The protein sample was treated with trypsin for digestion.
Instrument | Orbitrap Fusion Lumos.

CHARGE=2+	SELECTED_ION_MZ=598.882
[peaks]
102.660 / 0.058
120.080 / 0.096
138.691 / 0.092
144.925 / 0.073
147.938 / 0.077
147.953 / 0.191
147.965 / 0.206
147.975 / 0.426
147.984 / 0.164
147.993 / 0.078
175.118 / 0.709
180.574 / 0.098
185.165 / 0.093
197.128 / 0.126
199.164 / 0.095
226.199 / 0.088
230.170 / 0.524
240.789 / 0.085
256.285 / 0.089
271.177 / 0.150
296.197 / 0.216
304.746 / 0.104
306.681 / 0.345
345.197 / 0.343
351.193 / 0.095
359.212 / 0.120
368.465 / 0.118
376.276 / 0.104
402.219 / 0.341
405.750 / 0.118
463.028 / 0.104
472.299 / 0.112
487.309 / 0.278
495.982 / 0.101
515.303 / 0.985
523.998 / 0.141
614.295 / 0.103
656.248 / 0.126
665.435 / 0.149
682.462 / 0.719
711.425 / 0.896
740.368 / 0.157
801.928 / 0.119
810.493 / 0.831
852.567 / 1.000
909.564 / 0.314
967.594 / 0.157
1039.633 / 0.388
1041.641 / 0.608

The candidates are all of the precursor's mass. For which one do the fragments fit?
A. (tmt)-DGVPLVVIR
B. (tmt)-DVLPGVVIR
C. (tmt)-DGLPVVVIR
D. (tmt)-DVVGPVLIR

Answer: C
Matches (b and y ions) = 7 for A, 6 for B, 9 for C and 4 for D.

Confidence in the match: 0.99
Labelled peaks: y1 +R at 175.118 | y6 at 682.462 | y8 +GL at 852.567 | b1 +(tmt)-D at 345.197 | b2 +G at 402.219 | b3 +L at 515.303 | b5 +PV at 711.425 | b6 +V at 810.493 | b7 +V at 909.564 | y2-NH3 at 271.177 | y6-NH3 at 665.435 | a3 at 487.309 | int. PV at 197.128 | int. PVV at 296.197 | whole tag at 230.170